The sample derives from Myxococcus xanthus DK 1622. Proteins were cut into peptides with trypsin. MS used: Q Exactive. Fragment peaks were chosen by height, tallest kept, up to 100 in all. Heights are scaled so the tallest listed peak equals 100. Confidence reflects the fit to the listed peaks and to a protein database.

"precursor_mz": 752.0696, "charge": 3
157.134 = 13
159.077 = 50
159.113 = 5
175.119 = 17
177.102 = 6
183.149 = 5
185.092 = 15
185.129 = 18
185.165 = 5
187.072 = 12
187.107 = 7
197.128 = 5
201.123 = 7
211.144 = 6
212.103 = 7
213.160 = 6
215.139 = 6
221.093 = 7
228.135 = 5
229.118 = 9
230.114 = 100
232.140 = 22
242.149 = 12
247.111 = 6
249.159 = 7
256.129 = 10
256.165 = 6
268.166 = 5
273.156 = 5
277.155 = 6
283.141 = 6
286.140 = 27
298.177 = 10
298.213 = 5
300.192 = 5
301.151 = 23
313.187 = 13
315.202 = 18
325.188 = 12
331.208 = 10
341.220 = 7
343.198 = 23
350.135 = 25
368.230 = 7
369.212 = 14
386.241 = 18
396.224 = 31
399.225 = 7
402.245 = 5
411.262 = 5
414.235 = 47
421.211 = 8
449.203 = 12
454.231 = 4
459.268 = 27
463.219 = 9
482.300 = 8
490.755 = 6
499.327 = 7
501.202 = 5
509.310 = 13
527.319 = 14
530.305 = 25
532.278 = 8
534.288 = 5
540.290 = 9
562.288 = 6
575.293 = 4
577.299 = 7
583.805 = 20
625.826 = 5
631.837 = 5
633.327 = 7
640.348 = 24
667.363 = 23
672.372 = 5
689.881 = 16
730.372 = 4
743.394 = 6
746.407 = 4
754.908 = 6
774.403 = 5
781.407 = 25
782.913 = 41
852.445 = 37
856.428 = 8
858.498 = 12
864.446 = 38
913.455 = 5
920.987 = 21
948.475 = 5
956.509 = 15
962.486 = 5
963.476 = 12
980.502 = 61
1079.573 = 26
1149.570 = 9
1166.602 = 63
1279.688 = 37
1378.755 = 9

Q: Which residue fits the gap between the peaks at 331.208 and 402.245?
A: That is a gap of 71.037, so it matches alanine (A) (residue mass 71.037).

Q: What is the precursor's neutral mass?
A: 2253.187 Da, calculated as (m/z − 1.00728) × 3.

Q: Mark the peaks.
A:
  175.119 y1 +R
  232.140 y2 +G
  331.208 y3 +V
  402.245 y4 +A
  459.268 y5 +G
  530.305 y6 +A
  667.363 y7 +H
  781.407 y8 +N
  852.445 y9 +A
  980.502 y10 +Q
  490.755 y10(2+)
  1079.573 y11 +V
  540.290 y11(2+)
  1166.602 y12 +S
  583.805 y12(2+)
  1279.688 y13 +L
  640.348 y13(2+)
  1378.755 y14 +V
  689.881 y14(2+)
  782.913 y16(2+) +GE
  864.446 y17(2+) +Y
  920.987 y18(2+) +L
  956.509 y19(2+) +A
  159.077 b2 +TG
  230.114 b3 +A
  343.198 b4 +L
  414.235 b5 +A
  527.319 b6 +L
  963.476 y10-NH3
  1149.570 y12-NH3
  575.293 y12-NH3(2+)
  631.837 y13-NH3(2+)
  774.403 y16-NH3(2+)
  212.103 b3-H2O
  325.188 b4-H2O
  396.224 b5-H2O
  509.310 b6-H2O
  672.372 b7-H2O
  315.202 a4
  386.241 a5
  499.327 a6
  157.134 int(AL-CO)
  159.113 int(SV-CO)
  185.129 int(AL)
  185.165 int(VL-CO)
  187.072 int(GE)
  187.107 int(SV)
  201.123 int(LS)
  213.160 int(VL)
  221.093 int(YG)
  228.135 int(VQ)
  229.118 int(EV)
  242.149 int(GAL)
  249.159 int(LY-CO)
  256.165 int(ALA)
  277.155 int(LY)
  286.140 int(GEV)
  298.213 int(LAL)
  300.192 int(VLS)
  313.187 int(GALA)
  350.135 int(YGE)
  399.225 int(GEVL)
  449.203 int(YGEV)
  463.219 int(LYGE)

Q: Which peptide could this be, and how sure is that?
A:
  TGALALYGEVLSVQANHAGAVGR | very high, 99%

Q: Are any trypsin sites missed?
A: No site was missed.

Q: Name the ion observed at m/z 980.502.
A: The peak at m/z 980.502 belongs to y10, i.e. the last 10 residues (QANHAGAVGR), charge 1+.

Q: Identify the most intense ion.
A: mz=230.114; ion=b3; description=the first 3 residues (TGA), charge 1+

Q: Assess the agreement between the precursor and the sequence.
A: The calculated m/z is 752.0695, so the error is +0.2 ppm.